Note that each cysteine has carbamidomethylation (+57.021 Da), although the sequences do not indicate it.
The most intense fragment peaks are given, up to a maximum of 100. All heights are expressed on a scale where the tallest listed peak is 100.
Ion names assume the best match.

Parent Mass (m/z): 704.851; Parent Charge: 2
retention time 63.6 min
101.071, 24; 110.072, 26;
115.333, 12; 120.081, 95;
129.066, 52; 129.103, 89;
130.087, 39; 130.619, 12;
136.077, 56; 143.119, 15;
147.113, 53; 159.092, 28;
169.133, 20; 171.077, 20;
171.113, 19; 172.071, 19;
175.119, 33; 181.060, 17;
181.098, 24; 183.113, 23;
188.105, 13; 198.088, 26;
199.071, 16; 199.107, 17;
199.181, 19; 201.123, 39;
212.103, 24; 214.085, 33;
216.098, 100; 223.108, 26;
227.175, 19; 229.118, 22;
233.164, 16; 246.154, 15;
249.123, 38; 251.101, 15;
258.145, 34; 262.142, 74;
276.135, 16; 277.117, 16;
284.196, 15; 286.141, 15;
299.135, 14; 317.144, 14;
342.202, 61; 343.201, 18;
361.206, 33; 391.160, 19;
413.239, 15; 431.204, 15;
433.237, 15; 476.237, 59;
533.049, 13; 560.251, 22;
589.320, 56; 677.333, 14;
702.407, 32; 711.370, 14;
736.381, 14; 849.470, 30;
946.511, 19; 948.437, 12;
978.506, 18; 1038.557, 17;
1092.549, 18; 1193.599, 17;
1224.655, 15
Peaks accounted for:
| m/z | ion |
|---|---|
| 147.113 | y1 +K |
| 262.142 | y2 +D |
| 361.206 | y3 +V |
| 476.237 | y4 +D |
| 589.320 | y5 +I |
| 702.407 | y6 +L |
| 849.470 | y7 +F |
| 978.506 | y8 +E |
| 1092.549 | y9 +N |
| 1193.599 | y10 +T |
| 216.098 | b2 +TN |
| 317.144 | b3 +T |
| 129.103 | y1-H2O |
| 130.087 | y1-NH3 |
| 343.201 | y3-H2O |
| 198.088 | b2-H2O |
| 199.071 | b2-NH3 |
| 299.135 | b3-H2O |
| 188.105 | a2 |
| 342.202 | internal LID |
| 391.160 | internal NEF |
| 120.081 | imm(F) |
Proposed peptide: TNTNEFLIDVDK
Confidence in the match: 99%
Next best: none found
Mods: none
Molecular formula: C61H97N15O23
Protein: Tissue factor (F3, P13726)
Precursor neutral mass: 1407.687 Da

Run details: Source organism: Homo sapiens. Digestion of the proteins employed trypsin. Instrument = Q Exactive HF; fragmentation = HCD.